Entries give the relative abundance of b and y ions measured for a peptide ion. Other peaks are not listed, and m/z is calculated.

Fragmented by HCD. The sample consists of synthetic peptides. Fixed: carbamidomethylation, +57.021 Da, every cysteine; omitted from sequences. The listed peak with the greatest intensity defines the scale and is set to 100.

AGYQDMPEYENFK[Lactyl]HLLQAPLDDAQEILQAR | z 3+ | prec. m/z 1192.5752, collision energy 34
175.119 39 y1
246.156 12 y2
292.129 37 b3
487.299 25 y4
535.215 34 b5
600.383 18 y5
857.484 14 y7
928.521 43 y8
966.021 12 y17^2
1043.548 57 y9
1368.712 100 y12
1439.749 27 y13
1578.769 19 y26^2
1680.891 20 y15

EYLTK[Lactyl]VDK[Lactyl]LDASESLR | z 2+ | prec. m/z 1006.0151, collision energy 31
175.119 29 y1
288.203 4 y2
293.113 44 b2
375.235 16 y3
406.197 9 b3
504.278 10 y4
507.245 6 b4
591.310 25 y5
603.304 1 y10^2
662.347 38 y6
675.345 2 b10^2
707.361 19 b5
752.896 5 y12^2
777.374 46 y7
803.420 6 y13^2
806.429 8 b6
859.962 1 y14^2
862.417 2 b14^2
890.458 42 y8
1090.574 36 y9
1121.573 3 b8
1205.601 100 y10
1304.669 70 y11
1349.683 1 b10
1504.785 25 y12
1605.833 18 y13
1718.917 3 y14

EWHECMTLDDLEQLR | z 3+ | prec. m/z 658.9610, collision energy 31
175.119 41 y1
288.203 12 y2
371.634 14 b5^2
416.262 39 y3
453.188 9 b3
501.267 1 y8^2
545.304 55 y4
582.231 17 b4
601.734 1 b9^2
658.388 92 y5
659.247 13 b10^2
697.326 8 y11^2
742.261 28 b5
773.415 53 y6
844.340 4 b13^2
873.302 7 b6
888.442 100 y7
974.349 18 b7
1001.526 38 y8
1102.574 4 y9
1202.460 2 b9
1317.487 1 b10

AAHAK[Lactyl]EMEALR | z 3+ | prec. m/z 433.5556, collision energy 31
143.081 13 b2
144.605 1 y2^2
175.119 100 y1
276.150 14 b5^2
280.140 12 b3
288.203 14 y2
340.672 24 b6^2
351.178 15 b4
359.240 45 y3
488.283 83 y4
506.232 7 b9^2
551.294 26 b5
614.311 5 y10^2
619.323 21 y5
680.336 29 b6
748.366 5 y6
811.377 1 b7
1019.519 1 y8

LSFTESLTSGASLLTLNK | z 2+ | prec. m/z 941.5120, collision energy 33
147.113 35 y1
201.123 38 b2
261.156 65 y2
348.192 12 b3
374.240 43 y3
449.239 11 b4
475.287 89 y4
588.372 44 y5
701.456 16 y6
788.488 38 y7
859.525 12 y8
916.546 27 y9
1003.578 62 y10
1104.626 100 y11
1217.710 29 y12
1304.742 45 y13
1433.785 18 y14
1534.832 9 y15

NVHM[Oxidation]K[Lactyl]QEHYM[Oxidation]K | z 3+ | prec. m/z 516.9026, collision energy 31
147.113 35 y1
214.119 86 b2
294.148 42 y2
349.668 31 b5^2
351.178 61 b3
362.160 34 y5^2
413.697 11 b6^2
457.212 74 y3
478.219 65 b7^2
498.213 23 b4
526.247 6 y7^2
546.748 31 b8^2
594.270 48 y4
599.765 44 y8^2
628.280 11 b9^2
668.295 100 y9^2
717.829 17 y10^2
723.313 50 y5
851.372 56 y6
955.430 7 b7
1051.488 9 y7

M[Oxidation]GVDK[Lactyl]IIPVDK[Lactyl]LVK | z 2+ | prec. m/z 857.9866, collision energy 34
147.113 11 y1
205.064 21 b2
246.181 4 y2
304.133 32 b3
359.265 5 y3
419.159 18 b4
559.381 18 y4
619.276 15 b5
674.408 12 y5
732.360 12 b6
773.477 2 y6
845.444 3 b7
870.529 100 y7
983.614 48 y8
1096.698 22 y9
1296.814 8 y10
1411.841 15 y11

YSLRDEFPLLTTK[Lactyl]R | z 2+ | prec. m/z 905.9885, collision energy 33
175.119 84 y1
251.103 13 b2
364.187 5 b3
375.235 9 y2
476.283 14 y3
520.288 24 b4
577.330 16 y4
635.315 32 b5
668.351 6 b11^2
690.414 18 y5
724.399 6 y11^2
764.357 40 b6
780.941 9 y12^2
900.551 100 y7
911.426 32 b7
1047.620 59 y8
1121.563 27 b9
1176.662 39 y9
1234.647 31 b10
1291.689 54 y10
1335.694 13 b11
1436.742 15 b12
1636.858 15 b13

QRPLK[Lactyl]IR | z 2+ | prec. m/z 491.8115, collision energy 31
175.119 66 y1
248.156 1 b4^2
285.167 41 b2
288.203 14 y2
348.214 16 b5^2
349.732 18 y5^2
382.220 1 b3
427.782 9 y6^2
488.319 10 y3
495.304 8 b4
601.403 3 y4
695.420 14 b5
698.456 100 y5
808.504 14 b6

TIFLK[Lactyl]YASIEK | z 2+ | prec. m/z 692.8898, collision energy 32
147.113 65 y1
215.139 100 b2
276.155 29 y2
362.207 41 b3
389.239 8 y3
455.748 2 y7^2
476.271 35 y4
512.290 28 y8^2
547.309 25 y5
585.824 4 y9^2
710.372 59 y6
909.508 1 b7
910.488 62 y7
1023.572 21 y8
1170.641 50 y9

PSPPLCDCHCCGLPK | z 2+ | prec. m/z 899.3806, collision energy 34
147.113 100 y1
185.092 30 b2
244.166 18 y2
379.198 41 b4

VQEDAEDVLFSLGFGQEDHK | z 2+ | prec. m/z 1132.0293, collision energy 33
147.113 74 y1
228.134 95 b2
284.172 47 y2
713.321 91 y6
787.310 42 b7
917.411 75 y8
1030.495 30 y9
1117.527 66 y10
1264.596 100 y11
1377.680 69 y12
1476.748 41 y13